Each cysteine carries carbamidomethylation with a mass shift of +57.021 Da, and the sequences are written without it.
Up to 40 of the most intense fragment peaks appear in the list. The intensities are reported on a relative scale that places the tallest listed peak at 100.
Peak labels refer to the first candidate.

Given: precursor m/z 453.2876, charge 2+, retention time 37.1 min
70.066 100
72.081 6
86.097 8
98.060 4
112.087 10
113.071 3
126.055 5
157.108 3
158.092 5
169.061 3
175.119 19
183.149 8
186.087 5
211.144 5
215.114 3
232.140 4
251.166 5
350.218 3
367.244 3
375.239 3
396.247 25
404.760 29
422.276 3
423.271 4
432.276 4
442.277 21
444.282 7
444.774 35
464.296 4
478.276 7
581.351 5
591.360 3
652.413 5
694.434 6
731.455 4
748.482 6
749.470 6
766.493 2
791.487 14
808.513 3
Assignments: 175.119 -> y1; 232.140 -> y2; 442.277 -> y4; 808.513 -> y7; 404.760 -> y7 2+; 464.296 -> b4; 731.455 -> b7; 157.108 -> y1-H2O; 158.092 -> y1-NH3; 215.114 -> y2-NH3; 581.351 -> y5-NH3; 694.434 -> y6-NH3; 791.487 -> y7-NH3; 396.247 -> y7-NH3 2+; 444.282 -> precursor-H2O 2+; 444.774 -> precursor-NH3 2+; 183.149 -> int(PI-CO); 211.144 -> int(PI); 367.244 -> int(PIR); 70.066 -> imm P; 86.097 -> imm L/I; 112.087 -> imm R-NH3
Candidates: {"PPIRPIGR": 0.65}
Neutral mass: 904.561 Da

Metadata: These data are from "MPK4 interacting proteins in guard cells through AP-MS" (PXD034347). Origin (species): Arabidopsis thaliana. Conditions of this sample: treatment: bait: anti-FLAG immunoprecipitation; extract: anti-FLAG immunoprecipitate. Proteins were digested with trypsin. Data were collected with HCD fragmentation on Q Exactive.